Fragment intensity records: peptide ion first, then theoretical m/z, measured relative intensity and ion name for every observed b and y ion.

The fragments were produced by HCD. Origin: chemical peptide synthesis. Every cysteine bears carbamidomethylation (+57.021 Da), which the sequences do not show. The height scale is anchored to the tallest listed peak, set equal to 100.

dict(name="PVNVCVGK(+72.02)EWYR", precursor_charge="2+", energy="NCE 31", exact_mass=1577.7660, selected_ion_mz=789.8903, ms2=[(311.17, 100, "b3"), (197.13, 73, "b2"), (175.12, 68, "y1"), (910.44, 54, "y6"), (1009.51, 46, "y7"), (410.24, 27, "b4"), (524.26, 15, "y3"), (338.18, 12, "y2"), (853.42, 8, "y5"), (726.36, 6, "b7"), (653.30, 6, "y4"), (1382.65, 1, "y10")])

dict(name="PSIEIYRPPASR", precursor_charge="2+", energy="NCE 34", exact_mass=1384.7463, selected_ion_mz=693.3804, ms2=[(175.12, 100, "y1"), (527.29, 78, "b9 2+"), (527.29, 78, "y5"), (427.22, 56, "b4"), (185.09, 42, "b2"), (480.27, 31, "y8 2+"), (859.47, 22, "b7"), (298.18, 21, "b3"), (1211.64, 19, "b11"), (644.85, 17, "y11 2+"), (601.34, 12, "y10 2+"), (540.30, 9, "b5"), (430.24, 6, "b7 2+"), (430.24, 6, "y4"), (262.15, 5, "y2"), (846.46, 4, "y7"), (423.73, 4, "y7 2+"), (1124.61, 4, "b10")])

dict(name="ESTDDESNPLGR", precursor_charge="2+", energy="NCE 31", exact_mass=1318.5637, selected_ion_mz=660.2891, ms2=[(643.35, 100, "y6"), (175.12, 32, "y1"), (442.28, 12, "y4"), (232.14, 7, "y2"), (1002.45, 6, "y9"), (887.42, 5, "y8"), (556.32, 5, "y5"), (772.39, 5, "y7"), (217.08, 4, "b2"), (345.22, 3, "y3"), (1103.50, 2, "y10"), (548.18, 1, "b5"), (501.73, 1, "y9 2+"), (764.26, 1, "b7"), (1190.53, 1, "y11"), (878.30, 1, "b8"), (322.18, 1, "y6 2+"), (1145.46, 1, "b11")])

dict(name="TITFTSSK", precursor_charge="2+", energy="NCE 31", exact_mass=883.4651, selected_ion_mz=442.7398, ms2=[(670.34, 100, "y6"), (147.11, 40, "y1"), (215.14, 33, "b2"), (422.22, 17, "y4"), (569.29, 17, "y5"), (321.18, 16, "y3"), (234.14, 11, "y2"), (285.15, 5, "y5 2+"), (738.37, 3, "b7"), (316.19, 3, "b3"), (783.42, 2, "y7"), (335.67, 2, "y6 2+"), (651.33, 1, "b6")])

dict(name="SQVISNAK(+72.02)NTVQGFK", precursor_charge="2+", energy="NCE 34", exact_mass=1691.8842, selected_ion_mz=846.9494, ms2=[(216.10, 100, "b2"), (315.17, 59, "b3"), (1265.65, 44, "y11"), (1378.73, 18, "y12"), (993.54, 17, "y8"), (793.42, 17, "y7"), (479.26, 16, "y4"), (1178.62, 16, "y10"), (1064.57, 14, "y9"), (351.20, 13, "y3"), (679.38, 10, "y6"), (147.11, 9, "y1"), (578.33, 8, "y5"), (1477.80, 7, "y13"), (515.28, 6, "b5"), (700.36, 4, "b7"), (428.25, 4, "b4"), (497.27, 2, "y8 2+"), (294.18, 2, "y2"), (900.48, 1, "b8")])

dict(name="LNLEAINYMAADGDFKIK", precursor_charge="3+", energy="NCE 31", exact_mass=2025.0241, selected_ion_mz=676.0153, ms2=[(228.13, 100, "b2"), (964.51, 37, "y9"), (354.21, 34, "y6 2+"), (893.47, 25, "y8"), (707.41, 22, "y6"), (1095.55, 20, "y10"), (686.83, 17, "y12 2+"), (147.11, 16, "y1"), (541.30, 15, "b5"), (535.36, 14, "y4"), (822.44, 13, "y7"), (260.20, 13, "y2"), (1372.66, 13, "y12"), (931.49, 13, "b8"), (388.29, 8, "y3"), (743.37, 5, "y13 2+"), (899.96, 5, "y16 2+"), (768.43, 4, "b7"), (778.89, 3, "y14 2+"), (843.41, 3, "y15 2+"), (470.26, 3, "b4"), (447.24, 3, "y8 2+"), (654.38, 3, "b6"), (650.39, 2, "y5"), (1062.53, 1, "b9"), (1685.82, 1, "y15"), (1258.61, 1, "y11")])

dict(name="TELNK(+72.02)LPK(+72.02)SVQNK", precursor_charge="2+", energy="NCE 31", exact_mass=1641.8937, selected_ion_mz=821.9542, ms2=[(872.48, 100, "y7"), (231.10, 34, "b2"), (985.57, 31, "y8"), (575.31, 17, "y5"), (658.34, 14, "b5"), (261.16, 10, "y2"), (458.22, 10, "b4"), (1185.68, 10, "y9"), (344.18, 9, "b3"), (1299.73, 8, "y10"), (389.21, 6, "y3"), (775.43, 6, "y6"), (147.11, 6, "y1"), (488.28, 5, "y4"), (771.42, 5, "b6"), (771.43, 5, "y12 2+"), (1412.81, 2, "y11"), (436.75, 2, "y7 2+"), (868.48, 1, "b7"), (493.29, 1, "y8 2+"), (593.35, 1, "y9 2+"), (1068.59, 1, "b8")])

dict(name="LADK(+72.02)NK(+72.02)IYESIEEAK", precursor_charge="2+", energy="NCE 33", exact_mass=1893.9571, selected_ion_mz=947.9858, ms2=[(968.46, 100, "y8"), (147.11, 82, "y1"), (218.15, 74, "y2"), (614.31, 60, "b5"), (1081.54, 57, "y9"), (589.32, 46, "y5"), (676.35, 40, "y6"), (347.19, 40, "y3"), (805.39, 39, "y7"), (300.16, 33, "b3"), (185.13, 30, "b2"), (1281.66, 27, "y10")])

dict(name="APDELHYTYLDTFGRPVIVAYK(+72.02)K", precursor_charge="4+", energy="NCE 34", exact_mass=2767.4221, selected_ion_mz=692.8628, ms2=[(147.11, 100, "y1"), (347.23, 93, "y2"), (783.44, 90, "y13 2+"), (725.92, 72, "y12 2+"), (839.98, 47, "y14 2+"), (921.51, 43, "y15 2+"), (581.33, 43, "y4"), (972.04, 42, "y16 2+"), (510.29, 40, "y3"), (663.31, 31, "b6"), (867.45, 30, "y21 3+"), (680.40, 29, "y5"), (169.10, 27, "b2"), (675.40, 24, "y11 2+"), (927.42, 22, "b8"), (601.87, 22, "y10 2+"), (1053.57, 22, "y17 2+"), (989.60, 17, "y8"), (748.40, 13, "y18 3+"), (826.37, 12, "b7"), (1122.10, 11, "y18 2+"), (899.80, 10, "y22 3+"), (464.21, 10, "b8 2+"), (1094.56, 9, "b19 2+"), (413.17, 8, "b4"), (793.48, 7, "y6"), (332.16, 6, "b6 2+")])